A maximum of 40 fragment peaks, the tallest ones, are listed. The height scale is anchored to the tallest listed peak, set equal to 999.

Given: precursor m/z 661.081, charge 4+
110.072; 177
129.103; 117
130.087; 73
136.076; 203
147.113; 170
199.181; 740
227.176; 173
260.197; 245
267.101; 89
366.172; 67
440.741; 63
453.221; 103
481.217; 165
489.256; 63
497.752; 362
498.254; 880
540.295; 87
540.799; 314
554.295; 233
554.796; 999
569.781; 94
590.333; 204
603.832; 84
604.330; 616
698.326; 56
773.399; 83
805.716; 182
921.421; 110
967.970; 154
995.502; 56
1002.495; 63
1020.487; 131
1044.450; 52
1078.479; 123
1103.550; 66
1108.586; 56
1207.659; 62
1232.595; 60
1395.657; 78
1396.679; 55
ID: LISGAQHPGSAAGVYETTQHFNDIK [very likely, 90%]
Formula: C116H177N33O38 | Backbone bonds with an ion: 9 of 24 | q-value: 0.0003 | Organism: Gallus gallus | Observed mass: 2640.295 Da
Fragment annotation: a2 = 199.181, y2 = 260.197, Imm-Y = 136.076, y23 3+ = 805.716, Imm-H = 110.072, b2 = 227.176, y1 = 147.113, y18 2+ = 967.970, y1-H2O = 129.103, y6 = 773.399, y11 = 1395.657, y1-NH3 = 130.087, y9 = 1103.550, y8 = 1002.495, y10 = 1232.595, y11 2+ = 698.326

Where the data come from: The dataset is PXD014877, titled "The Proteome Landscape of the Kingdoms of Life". Sample details: organism: Gallus gallus; fraction: high-pH fraction 7. Peptides were generated by digestion with trypsin. Mass spectrometer Q Exactive, fragmentation HCD.